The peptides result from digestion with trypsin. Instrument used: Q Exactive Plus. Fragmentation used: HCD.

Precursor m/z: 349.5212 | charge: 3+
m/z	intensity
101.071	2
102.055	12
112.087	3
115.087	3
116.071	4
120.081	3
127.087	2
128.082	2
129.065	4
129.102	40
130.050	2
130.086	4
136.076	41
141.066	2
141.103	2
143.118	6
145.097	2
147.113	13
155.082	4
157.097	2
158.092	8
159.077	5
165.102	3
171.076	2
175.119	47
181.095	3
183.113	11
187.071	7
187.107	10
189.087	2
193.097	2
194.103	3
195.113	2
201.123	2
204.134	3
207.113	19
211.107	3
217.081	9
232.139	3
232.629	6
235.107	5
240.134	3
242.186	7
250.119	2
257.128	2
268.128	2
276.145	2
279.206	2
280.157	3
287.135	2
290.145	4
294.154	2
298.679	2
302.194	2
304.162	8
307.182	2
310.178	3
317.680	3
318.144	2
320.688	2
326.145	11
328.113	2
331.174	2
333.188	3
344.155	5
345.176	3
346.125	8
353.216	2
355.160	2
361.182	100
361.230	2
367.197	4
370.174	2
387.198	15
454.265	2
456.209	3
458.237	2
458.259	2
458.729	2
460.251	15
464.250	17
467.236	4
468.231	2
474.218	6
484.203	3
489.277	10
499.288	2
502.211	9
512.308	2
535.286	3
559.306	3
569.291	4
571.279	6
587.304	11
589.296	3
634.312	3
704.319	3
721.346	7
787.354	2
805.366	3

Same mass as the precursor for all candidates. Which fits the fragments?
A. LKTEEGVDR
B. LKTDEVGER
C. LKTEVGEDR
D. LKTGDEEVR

LKTDEVGER, option B. Matching b and y ions: 7 for A, 13 for B, 6 for C and 5 for D.

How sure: 0.99
Labelled peaks: 102.055 -> imm E; 112.087 -> imm R-NH3; 158.092 -> y1-NH3; 175.119 -> y1; 181.095 -> y3 2+; 242.186 -> b2; 287.135 -> y2-NH3; 294.154 -> b5 2+; 304.162 -> y2; 328.113 -> int TDE-H2O; 344.155 -> y3-NH3; 345.176 -> int KTD; 346.125 -> int TDE; 361.182 -> y3; 458.237 -> y8-H2O 2+; 458.259 -> b4; 458.729 -> y8-NH3 2+; 460.251 -> y4; 467.236 -> y8 2+; 474.218 -> int KTDE; 559.306 -> a5; 569.291 -> b5-H2O; 571.279 -> y5-H2O; 587.304 -> b5; 589.296 -> y5; 704.319 -> y6; 787.354 -> y7-H2O; 805.366 -> y7